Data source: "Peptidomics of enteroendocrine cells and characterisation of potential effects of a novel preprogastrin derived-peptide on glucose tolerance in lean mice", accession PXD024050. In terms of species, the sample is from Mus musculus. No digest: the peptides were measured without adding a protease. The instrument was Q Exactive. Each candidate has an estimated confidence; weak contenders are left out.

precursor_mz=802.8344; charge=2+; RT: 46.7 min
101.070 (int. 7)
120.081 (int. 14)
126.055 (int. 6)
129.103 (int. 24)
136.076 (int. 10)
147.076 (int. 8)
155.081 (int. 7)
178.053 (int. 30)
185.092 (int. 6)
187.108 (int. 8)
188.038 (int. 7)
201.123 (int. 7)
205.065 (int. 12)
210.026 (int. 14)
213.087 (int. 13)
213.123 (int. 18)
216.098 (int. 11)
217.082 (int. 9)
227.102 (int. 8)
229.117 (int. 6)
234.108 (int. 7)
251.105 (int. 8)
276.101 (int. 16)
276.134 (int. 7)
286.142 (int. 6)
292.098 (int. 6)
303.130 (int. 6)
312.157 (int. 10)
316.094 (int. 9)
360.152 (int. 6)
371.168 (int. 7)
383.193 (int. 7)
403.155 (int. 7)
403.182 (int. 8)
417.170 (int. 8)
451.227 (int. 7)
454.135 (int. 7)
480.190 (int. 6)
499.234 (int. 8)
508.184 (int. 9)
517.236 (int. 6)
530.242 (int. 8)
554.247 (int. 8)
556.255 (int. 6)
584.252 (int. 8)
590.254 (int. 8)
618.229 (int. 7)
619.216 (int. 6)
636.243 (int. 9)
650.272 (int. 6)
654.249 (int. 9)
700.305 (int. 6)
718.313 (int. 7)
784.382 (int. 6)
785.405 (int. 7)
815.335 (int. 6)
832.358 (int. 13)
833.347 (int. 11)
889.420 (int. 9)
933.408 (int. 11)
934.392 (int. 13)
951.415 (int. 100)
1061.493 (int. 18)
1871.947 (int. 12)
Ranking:
* GM[+15.9949]SSFQPGFGSAGGSNT, 90%
Modifications: oxidation on M2
Molecular formula: C66H97N19O26S
Calculated monoisotopic mass: 1603.6573 Da
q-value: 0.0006
Protein: Keratin, type II cytoskeletal 8 (Krt8, P11679)
Position in protein: 444-460
Organism: Mus musculus
Interpreted peaks: {"234.108": "y2", "650.272": "y8", "951.415": "y11", "205.065": "b2", "292.098": "b3", "654.249": "b6", "216.098": "y2-H2O", "217.082": "y2-NH3", "303.130": "y3-H2O", "360.152": "y4-H2O", "417.170": "y5-H2O", "933.408": "y11-H2O", "934.392": "y11-NH3", "508.184": "b5-H2O", "590.254": "b6-CH4SO", "636.243": "b6-H2O", "517.236": "int. PGFGSA", "101.070": "imm. Q", "120.081": "imm. F"}